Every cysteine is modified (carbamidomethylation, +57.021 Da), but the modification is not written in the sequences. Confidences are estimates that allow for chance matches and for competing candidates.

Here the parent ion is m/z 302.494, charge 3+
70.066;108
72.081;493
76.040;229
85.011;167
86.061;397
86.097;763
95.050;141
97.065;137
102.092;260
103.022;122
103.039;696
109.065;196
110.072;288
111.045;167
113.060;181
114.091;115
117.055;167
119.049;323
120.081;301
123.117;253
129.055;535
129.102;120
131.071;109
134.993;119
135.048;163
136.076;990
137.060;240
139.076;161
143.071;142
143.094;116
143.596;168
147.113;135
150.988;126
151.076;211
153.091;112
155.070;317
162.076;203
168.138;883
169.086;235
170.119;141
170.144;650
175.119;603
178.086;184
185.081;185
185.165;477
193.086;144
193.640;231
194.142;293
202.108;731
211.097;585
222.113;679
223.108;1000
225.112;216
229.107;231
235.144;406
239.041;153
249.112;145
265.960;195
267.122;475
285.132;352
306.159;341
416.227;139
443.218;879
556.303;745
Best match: SYVIHMR - probable
Mods: none
Share of listed intensity explained: 33%
Bond coverage: 4 of 6
Protein match: DNA-directed RNA polymerase I subunit RPA190 (RPA190, P10964)
Ions assigned: 223.108 = a2, 136.076 = imm(Y), 443.218 = y3, 86.097 = imm(L/I), 556.303 = y4, 222.113 = y3^2, 175.119 = y1, 72.081 = imm(V), 306.159 = y2, 110.072 = imm(H)

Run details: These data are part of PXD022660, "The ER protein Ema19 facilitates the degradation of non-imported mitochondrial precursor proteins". Organisms in this study: Chlamydomonas reinhardtii and Saccharomyces cerevisiae. Sample conditions: material: cell lysate; medium: full medium with 2% glucose; extract: GFP-Trap co-immunoprecipitation, on-bead tryptic digest. Digestion protease: trypsin. Data were collected on Q Exactive HF. Fragment m/z values are singly charged equivalents where a charge could be assigned, and as recorded otherwise.